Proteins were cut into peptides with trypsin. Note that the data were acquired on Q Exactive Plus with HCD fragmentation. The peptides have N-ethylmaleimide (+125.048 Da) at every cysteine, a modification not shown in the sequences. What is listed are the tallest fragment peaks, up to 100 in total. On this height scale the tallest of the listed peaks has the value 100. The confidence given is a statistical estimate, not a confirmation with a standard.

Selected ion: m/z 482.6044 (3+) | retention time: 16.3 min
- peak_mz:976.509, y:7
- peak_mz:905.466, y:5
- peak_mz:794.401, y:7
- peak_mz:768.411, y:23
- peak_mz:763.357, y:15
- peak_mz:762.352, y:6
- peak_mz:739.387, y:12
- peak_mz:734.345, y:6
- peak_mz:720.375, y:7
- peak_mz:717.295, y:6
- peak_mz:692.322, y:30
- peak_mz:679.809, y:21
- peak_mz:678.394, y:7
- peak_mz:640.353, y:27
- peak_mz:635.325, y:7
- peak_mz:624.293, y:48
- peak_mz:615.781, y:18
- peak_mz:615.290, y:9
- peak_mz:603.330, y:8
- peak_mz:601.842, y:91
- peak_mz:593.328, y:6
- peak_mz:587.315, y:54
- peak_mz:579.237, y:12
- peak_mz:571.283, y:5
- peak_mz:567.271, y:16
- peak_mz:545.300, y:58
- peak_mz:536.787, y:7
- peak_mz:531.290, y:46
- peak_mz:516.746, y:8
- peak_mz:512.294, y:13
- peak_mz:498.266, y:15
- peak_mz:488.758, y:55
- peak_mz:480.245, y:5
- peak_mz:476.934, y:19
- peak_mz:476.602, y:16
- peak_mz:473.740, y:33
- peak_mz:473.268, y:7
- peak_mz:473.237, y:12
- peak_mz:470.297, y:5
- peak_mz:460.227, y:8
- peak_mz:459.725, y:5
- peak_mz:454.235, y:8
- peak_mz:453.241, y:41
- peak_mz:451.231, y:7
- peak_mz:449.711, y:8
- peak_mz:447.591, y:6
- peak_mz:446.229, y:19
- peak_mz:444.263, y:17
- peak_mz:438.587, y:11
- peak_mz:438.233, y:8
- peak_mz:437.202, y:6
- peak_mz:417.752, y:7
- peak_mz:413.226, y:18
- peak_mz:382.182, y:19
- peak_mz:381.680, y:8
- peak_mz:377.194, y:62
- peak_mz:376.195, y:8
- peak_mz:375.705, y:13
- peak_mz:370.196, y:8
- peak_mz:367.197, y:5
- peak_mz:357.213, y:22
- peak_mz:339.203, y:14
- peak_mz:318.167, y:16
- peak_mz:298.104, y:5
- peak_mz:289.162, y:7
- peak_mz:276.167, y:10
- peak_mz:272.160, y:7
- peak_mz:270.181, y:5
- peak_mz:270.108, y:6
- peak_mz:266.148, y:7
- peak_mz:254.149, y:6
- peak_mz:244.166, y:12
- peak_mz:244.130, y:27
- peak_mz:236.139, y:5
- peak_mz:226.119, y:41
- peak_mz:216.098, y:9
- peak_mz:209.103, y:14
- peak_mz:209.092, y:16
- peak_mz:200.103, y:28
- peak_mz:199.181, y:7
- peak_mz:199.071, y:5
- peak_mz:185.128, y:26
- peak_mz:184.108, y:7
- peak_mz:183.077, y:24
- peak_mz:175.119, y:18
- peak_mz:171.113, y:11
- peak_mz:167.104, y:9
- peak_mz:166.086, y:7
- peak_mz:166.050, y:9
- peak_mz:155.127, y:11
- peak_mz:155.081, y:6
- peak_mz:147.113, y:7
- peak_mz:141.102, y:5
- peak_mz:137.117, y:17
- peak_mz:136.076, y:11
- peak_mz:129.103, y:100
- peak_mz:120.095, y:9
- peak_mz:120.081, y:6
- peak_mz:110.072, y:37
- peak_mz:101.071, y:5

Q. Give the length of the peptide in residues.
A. 12 residues long.

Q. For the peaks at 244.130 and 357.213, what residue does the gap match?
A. For a gap of 113.083, the match is leucine or isoleucine (L/I), with residue mass 113.084.

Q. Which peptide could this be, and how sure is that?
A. DKLIAHQQVHTR
Confidence: 99%
Runners-up: none close

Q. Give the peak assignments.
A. 601.842 y10^2, 545.300 y9^2, 488.758 y8^2, 453.241 y7^2, 226.119 b2-H2O, 110.072 imm. H, 640.353 y5, 244.130 b2, 768.411 y6, 357.213 b3, 476.934 p-NH3^3, 413.226 y3, 175.119 y1, 444.263 y11^3, 476.602 p-H2O^3, 339.203 b3-H2O, 512.294 y4, 375.705 y6-H2O^2, 276.167 y2, 376.195 y6-NH3^2, 976.509 y8, 536.787 y9-NH3^2, 678.394 b6, 593.328 y10-NH3^2, 101.071 imm. Q, 470.297 b4, 480.245 y8-NH3^2, 905.466 y7